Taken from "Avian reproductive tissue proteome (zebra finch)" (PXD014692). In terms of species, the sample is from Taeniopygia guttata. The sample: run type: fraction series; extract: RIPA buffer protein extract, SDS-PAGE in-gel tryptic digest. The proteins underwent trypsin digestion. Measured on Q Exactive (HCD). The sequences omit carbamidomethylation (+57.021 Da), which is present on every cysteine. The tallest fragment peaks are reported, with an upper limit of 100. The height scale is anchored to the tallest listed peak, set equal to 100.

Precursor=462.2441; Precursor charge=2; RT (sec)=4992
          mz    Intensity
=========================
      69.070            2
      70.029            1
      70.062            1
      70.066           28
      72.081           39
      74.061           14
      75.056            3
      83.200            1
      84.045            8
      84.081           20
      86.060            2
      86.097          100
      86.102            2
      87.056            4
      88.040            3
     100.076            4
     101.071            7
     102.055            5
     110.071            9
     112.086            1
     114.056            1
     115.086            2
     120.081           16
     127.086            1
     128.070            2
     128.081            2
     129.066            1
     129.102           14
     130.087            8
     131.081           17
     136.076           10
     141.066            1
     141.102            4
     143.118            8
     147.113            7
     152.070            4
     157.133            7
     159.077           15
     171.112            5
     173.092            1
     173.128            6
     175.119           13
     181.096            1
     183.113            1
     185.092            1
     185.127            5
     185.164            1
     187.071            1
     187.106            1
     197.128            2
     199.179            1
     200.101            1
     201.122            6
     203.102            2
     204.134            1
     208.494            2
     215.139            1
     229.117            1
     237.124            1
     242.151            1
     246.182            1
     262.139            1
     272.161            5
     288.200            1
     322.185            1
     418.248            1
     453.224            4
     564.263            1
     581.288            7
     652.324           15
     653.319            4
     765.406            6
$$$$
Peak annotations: 175.119: y1 +R, 322.185: y2 +F, 453.224: y3 +M, 581.288: y4 +Q, 652.324: y5 +A, 765.406: y6 +L, 159.077: b2 +SA, 272.161: b3 +L, 564.263: y4-NH3, 141.066: b2-H2O, 131.081: a2, 157.133: AL-CO internal, 185.127: AL internal, 200.101: AQ internal, 84.045: immonium Q-NH3, 86.097: immonium L/I, 101.071: immonium Q, 112.086: immonium R-NH3, 120.081: immonium F
Candidates, best first:
1) SALAQMFR (confidence 99%)
Mass error: +4.5 ppm | Share of listed intensity explained: 49% | Backbone bonds with an ion: 6 of 7